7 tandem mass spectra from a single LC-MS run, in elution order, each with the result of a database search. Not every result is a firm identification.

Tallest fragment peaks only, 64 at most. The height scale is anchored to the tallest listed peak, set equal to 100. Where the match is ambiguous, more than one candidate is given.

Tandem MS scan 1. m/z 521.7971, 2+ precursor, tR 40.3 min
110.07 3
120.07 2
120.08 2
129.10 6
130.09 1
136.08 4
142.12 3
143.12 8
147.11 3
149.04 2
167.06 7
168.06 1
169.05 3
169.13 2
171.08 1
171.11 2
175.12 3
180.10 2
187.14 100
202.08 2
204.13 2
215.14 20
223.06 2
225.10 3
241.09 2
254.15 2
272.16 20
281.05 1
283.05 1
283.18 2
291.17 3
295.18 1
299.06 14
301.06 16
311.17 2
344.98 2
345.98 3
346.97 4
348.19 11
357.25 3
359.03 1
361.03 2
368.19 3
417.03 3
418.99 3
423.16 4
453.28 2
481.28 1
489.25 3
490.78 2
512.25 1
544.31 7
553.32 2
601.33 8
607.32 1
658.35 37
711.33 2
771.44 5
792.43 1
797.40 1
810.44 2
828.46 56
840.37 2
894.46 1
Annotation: 147.11 is y1; 204.13 is y2; 291.17 is y3; 348.19 is y4; 544.31 is y6; 601.33 is y7; 658.35 is y8; 771.44 is y9; 828.46 is y10; 215.14 is b2; 272.16 is b3; 129.10 is y1-H2O; 130.09 is y1-NH3; 810.44 is y10-H2O; 254.15 is b3-H2O; 481.28 is b6-H2O; 187.14 is a2; 143.12 is IG-CO internal; 171.11 is IG internal; 202.08 is GSG internal; 311.17 is GGPV internal
Top hit: TIGIGGPVGSGK
Estimated confidence: very strong
Alternatives: none
PTMs: none | Precursor error: -2.1 ppm | Backbone bonds with an ion: 9 of 11 | Protein match: Urease accessory protein (A0A0F7SQT1) | Location: 524-535

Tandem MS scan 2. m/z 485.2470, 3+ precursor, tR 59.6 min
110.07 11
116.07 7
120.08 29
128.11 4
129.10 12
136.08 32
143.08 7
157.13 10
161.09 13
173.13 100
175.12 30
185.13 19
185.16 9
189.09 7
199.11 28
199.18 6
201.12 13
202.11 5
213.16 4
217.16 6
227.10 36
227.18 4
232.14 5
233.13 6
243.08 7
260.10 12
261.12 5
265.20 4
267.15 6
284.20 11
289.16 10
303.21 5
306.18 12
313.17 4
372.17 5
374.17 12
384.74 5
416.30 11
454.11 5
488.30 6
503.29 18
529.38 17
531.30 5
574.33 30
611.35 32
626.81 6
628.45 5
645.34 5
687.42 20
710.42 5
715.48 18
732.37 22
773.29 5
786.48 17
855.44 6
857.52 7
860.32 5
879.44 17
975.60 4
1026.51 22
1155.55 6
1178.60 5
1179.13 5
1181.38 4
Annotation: 175.12 is y1; 289.16 is y2; 531.30 is y3; 645.34 is y4; 732.37 is y5; 879.44 is y6; 1026.51 is y7; 1155.55 is y8; 626.81 is y9++; 201.12 is b2; 173.13 is a2; 374.17 is PEF internal; 120.08 is imm(F)
Top hit: SIPEFFSNK(+114.04)NR as its M+1 isotope
Estimated confidence: very strong
Alternatives: none
PTMs: a diglycine remnant of ubiquitin on K9 | Backbone bonds with an ion: 9 of 10 | Protein match: Swi snf complex protein (A0A0F7STE5) | Location: 197-207

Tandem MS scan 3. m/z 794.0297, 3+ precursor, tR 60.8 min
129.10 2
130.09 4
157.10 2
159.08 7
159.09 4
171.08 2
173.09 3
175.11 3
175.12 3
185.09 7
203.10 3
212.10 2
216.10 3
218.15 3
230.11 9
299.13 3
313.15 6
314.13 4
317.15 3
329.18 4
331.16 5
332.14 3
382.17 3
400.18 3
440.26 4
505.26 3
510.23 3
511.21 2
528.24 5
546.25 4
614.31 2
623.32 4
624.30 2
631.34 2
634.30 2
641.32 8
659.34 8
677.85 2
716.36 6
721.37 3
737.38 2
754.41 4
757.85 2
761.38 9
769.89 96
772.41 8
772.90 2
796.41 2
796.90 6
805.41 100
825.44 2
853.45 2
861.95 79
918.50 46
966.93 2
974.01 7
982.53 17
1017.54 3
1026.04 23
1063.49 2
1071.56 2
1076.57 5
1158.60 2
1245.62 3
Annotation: 218.15 is y2; 505.26 is y5; 634.30 is y6; 1063.49 is y10; 203.10 is b2; 332.14 is b3; 129.10 is y1-H2O; 130.09 is y1-NH3; 966.93 is y19-NH3++; 185.09 is b2-H2O; 314.13 is b3-H2O; 175.11 is a2
Top hit: TTEVQFGHAGSMANSDLETADAK
Estimated confidence: strong
Alternatives: none
PTMs: none | Precursor error: +1.0 ppm | Backbone bonds with an ion: 6 of 22

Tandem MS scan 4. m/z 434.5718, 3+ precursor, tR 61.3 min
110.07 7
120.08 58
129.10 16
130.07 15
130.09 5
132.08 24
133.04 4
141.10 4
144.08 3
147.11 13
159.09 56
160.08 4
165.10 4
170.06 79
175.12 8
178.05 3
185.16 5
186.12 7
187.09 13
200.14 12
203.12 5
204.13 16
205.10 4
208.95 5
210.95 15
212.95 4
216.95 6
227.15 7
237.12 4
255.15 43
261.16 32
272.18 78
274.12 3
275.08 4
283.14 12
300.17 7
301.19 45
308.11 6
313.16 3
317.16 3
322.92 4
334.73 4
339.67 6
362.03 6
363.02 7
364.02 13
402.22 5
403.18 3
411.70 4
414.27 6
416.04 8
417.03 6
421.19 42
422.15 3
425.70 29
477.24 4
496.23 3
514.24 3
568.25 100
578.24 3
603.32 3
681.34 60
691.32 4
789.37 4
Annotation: 147.11 is y1; 204.13 is y2; 301.19 is y3; 414.27 is y4; 205.10 is b2; 514.24 is b5; 789.37 is b7; 129.10 is y1-H2O; 130.09 is y1-NH3; 186.12 is y2-H2O; 187.09 is b2-H2O; 496.23 is b5-H2O; 110.07 is imm(H); 120.08 is imm(F)
Top hit: FGAHTFQVLPGK
Estimated confidence: strong
Alternatives: none
PTMs: none | Precursor error: +0.6 ppm | Backbone bonds with an ion: 7 of 11 | Protein match: 6-phosphogluconate dehydrogenase, decarboxylating (A0A0F7SL06) | Location: 452-463

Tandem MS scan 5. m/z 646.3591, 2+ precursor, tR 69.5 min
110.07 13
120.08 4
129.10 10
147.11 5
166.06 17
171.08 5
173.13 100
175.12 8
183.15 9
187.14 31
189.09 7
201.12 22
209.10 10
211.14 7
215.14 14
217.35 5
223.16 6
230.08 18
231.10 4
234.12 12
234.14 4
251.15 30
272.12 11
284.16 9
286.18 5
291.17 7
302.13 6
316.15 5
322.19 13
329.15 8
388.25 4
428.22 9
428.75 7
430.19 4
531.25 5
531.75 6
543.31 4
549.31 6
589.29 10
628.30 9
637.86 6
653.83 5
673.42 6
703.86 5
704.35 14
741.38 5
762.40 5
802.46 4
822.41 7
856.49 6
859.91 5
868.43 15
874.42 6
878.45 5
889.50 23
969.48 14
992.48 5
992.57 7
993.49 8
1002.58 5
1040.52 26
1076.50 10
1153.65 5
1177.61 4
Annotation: 147.11 is y1; 388.25 is y4; 673.42 is y7; 802.46 is y8; 889.50 is y9; 1002.58 is y10; 189.09 is b2; 129.10 is y1-H2O; 543.31 is y11-H2O++; 171.08 is b2-H2O; 272.12 is b3-H2O
Top hit: TSTLSESVVAGLK
Estimated confidence: strong
Alternatives: none
PTMs: none | Precursor error: +0.4 ppm | Backbone bonds with an ion: 7 of 12 | Protein match: 1,4-benzoquinone reductase-like (A0A0F7SUQ2) | Location: 16-28

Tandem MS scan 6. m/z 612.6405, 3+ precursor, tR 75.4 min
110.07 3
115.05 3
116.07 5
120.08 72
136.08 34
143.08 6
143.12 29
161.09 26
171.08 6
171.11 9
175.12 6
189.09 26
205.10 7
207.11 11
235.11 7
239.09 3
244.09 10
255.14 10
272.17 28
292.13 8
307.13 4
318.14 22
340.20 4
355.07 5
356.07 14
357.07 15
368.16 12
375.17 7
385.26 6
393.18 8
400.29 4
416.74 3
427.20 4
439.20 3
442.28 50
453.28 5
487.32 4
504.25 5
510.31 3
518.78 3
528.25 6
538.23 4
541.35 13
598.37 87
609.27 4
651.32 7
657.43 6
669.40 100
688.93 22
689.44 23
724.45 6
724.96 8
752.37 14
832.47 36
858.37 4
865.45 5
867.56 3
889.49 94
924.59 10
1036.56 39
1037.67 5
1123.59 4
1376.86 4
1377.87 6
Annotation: 175.12 is y1; 504.25 is y4; 651.32 is y5; 752.37 is y6; 865.45 is y7; 858.37 is b7; 110.07 is imm(H); 120.08 is imm(F); 136.08 is imm(Y)
Top hit: YSNHN(+0.98)LQILTFNQSR
Estimated confidence: very weak
Alternatives: YSN(+0.98)HNLQILTFNQSR - very weak; YSNHNLQ(+0.98)ILTFNQSR - very weak

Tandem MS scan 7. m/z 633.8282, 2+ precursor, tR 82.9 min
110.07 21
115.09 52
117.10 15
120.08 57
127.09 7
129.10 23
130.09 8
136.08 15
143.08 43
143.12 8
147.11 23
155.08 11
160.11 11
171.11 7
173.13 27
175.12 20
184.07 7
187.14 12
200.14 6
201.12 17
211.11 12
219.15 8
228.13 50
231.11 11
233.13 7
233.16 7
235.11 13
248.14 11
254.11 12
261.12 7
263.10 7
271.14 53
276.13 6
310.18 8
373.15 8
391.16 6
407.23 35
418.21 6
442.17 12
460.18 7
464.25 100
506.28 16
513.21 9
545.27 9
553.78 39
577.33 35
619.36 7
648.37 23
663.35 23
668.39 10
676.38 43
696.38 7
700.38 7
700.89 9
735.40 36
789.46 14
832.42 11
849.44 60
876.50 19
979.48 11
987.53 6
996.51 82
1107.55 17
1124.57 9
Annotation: 147.11 is y1; 310.18 is y2; 407.23 is y3; 464.25 is y4; 577.33 is y5; 648.37 is y6; 735.40 is y7; 849.44 is y8; 996.51 is y9; 1124.57 is y10; 143.08 is b1; 271.14 is b2; 418.21 is b3; 129.10 is y1-H2O; 130.09 is y1-NH3; 832.42 is y8-NH3; 979.48 is y9-NH3; 1107.55 is y10-NH3; 553.78 is y10-H2O++; 254.11 is b2-NH3; 115.09 is a1; 127.09 is GP-CO internal; 143.12 is LG-CO internal; 155.08 is GP internal; 171.11 is LG internal; 233.13 is PY-CO internal; 248.14 is QF-CO internal; 261.12 is PY internal; 276.13 is QF internal; 120.08 is imm(F); 136.08 is imm(Y)
Top hit: (+43.01)-VQFNSALGPYK
Estimated confidence: strong
Alternatives: none
PTMs: carbamylation on the N-terminus | Precursor error: +1.1 ppm | Backbone bonds with an ion: 10 of 10 | Protein match: Glutamate dehydrogenase (gdhA, C6EVR5) | Location: 66-76

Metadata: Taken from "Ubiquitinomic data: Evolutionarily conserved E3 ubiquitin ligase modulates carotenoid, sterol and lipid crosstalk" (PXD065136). Sample species: Phaffia rhodozyma. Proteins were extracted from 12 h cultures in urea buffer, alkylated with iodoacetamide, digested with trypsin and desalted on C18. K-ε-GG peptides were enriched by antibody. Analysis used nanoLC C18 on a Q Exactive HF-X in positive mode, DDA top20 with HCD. The sample: strain: CBS 6938; genotype: wild type; material: cells; time: 12 h culture; extract: K-ε-GG ubiquitin remnant peptide enrichment. Proteolysis was carried out with trypsin. Instrument = Q Exactive HF-X; fragmentation = HCD.